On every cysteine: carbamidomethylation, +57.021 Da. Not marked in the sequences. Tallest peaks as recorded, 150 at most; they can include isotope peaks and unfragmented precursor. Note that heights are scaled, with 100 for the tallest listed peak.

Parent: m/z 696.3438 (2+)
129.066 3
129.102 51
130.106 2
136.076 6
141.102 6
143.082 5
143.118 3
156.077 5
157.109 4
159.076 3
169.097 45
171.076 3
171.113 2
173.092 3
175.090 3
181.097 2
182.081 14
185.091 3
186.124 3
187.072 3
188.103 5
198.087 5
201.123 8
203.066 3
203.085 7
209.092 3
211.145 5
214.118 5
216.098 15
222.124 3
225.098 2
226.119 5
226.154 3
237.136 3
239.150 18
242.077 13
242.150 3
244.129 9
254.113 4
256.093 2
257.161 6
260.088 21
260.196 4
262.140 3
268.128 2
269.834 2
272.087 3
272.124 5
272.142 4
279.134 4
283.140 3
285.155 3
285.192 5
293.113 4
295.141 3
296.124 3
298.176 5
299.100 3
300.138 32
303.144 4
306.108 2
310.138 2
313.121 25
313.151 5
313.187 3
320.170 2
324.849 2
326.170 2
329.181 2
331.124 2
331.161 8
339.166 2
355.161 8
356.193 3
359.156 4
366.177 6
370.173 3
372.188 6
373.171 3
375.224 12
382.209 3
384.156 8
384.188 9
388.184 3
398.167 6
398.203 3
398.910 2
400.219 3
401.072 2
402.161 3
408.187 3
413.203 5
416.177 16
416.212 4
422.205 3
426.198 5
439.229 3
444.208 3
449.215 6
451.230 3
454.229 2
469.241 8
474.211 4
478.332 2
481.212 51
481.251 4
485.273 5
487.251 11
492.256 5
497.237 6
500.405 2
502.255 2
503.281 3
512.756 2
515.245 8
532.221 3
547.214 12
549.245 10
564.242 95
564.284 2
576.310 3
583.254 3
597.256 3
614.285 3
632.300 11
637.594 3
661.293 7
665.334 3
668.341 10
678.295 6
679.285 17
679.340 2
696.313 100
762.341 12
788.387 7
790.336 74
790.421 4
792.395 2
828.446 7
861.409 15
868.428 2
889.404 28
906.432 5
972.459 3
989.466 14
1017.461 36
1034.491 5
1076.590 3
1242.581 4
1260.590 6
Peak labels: 375.22: y3 +KDL, 503.28: y4 +Q, 828.45: y7 +PEV, 320.17: b2 +RY, 449.22: b3 +E, 564.24: b4 +D, 661.29: b5 +P, 790.34: b6 +E, 889.40: b7 +V, 1017.46: b8 +Q, 1260.59: b10 +KD, 485.27: y4-H2O, 303.14: b2-NH3, 547.21: b4-NH3, 1242.58: b10-H2O, 762.34: a6, 861.41: a7, 989.47: a8, 326.17: int PEV, 372.19: int QKD, 454.23: int PEVQ, 136.08: imm Y
Likeliest peptide: RYEDPEVQKDL (confidence 0.99)
Matched intensity: 29% | Bond coverage: 8 of 10 | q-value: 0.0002 | Protein match: Heat shock protein hsp-6 (hsp-6, P11141) | Protein positions: 105-115 | Measured neutral mass: 1390.673 Da | Residues whose order the peaks leave open: R1-Y2, K9-D10

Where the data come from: Organism: Caenorhabditis elegans. Experimental condition: strain: syp-4::ha(ie29); gfp::cosa-1(meIs8); genotype: HA-tagged SYP-4, GFP-tagged COSA-1; material: meiotic nuclei from germline; time: young adult (48 hours after L1); medium: peptone-enriched nematode growth medium with E. coli OP50; treatment: bait: anti-HA antibody (SYP-4::HA); extract: anti-HA immunoprecipitation, in-gel digestion. Enzymatic digestion was performed using chymotrypsin.